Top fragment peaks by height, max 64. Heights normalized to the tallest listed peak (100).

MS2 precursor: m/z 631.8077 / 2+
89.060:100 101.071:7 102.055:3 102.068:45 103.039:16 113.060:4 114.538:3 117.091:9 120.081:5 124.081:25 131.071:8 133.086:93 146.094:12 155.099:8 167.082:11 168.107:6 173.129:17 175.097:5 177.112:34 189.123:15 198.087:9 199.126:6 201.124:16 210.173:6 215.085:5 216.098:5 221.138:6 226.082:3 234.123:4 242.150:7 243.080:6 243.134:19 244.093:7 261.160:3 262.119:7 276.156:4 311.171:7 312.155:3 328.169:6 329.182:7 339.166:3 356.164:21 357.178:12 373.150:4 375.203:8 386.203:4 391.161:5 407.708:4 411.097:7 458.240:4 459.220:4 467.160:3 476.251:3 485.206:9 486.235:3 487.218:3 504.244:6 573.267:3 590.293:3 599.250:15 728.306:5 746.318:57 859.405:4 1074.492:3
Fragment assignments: 189.123 [y2 +LG], 276.156 [y3 +S], 243.080 [b2 +[-17.0265]-QM], 356.164 [b3 +L], 485.206 [b4 +E], 599.250 [b5 +N], 746.318 [b6 +F], 859.405 [b7 +L], 1074.492 [b9 +QS], 386.203 [y4-H2O], 728.306 [b6-H2O], 215.085 [a2], 328.169 [a3], 311.171 [internal-LQS-H2O], 329.182 [internal-LQS], 339.166 [internal-LEN-H2O], 357.178 [internal-LEN], 373.150 [internal-ENF-H2O], 375.203 [internal-NFL], 391.161 [internal-ENF], 476.251 [internal-FLQS], 504.244 [internal-LENF], 101.071 [imm(Q)], 102.055 [imm(E)], 120.081 [imm(F)]
Candidate: [-17.0265]-QMLENFLQSLG [99%]
Molecular formula: C56H87N13O18S; Precursor mass error: -0.3 ppm; Share of listed intensity explained: 30%; Cleavages seen: 8 of 10; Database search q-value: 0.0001; From protein: Anthranilate synthase component II (trpG, Q55144); Order not fixed by the main ion series: Q1-M2, L10-G11

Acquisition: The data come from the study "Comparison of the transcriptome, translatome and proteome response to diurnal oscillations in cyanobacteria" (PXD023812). The biological material was derived from Synechocystis sp. PCC 6803 substr. GT-I. Conditions of this sample: strain: PCC 6803 substrain GT-I; material: cells; medium: BG-11; setting: turbidostat photobioreactor, artificial day-night light regime, 7% CO2. Proteins were cut into peptides with trypsin. These are HCD spectra acquired on Q Exactive HF.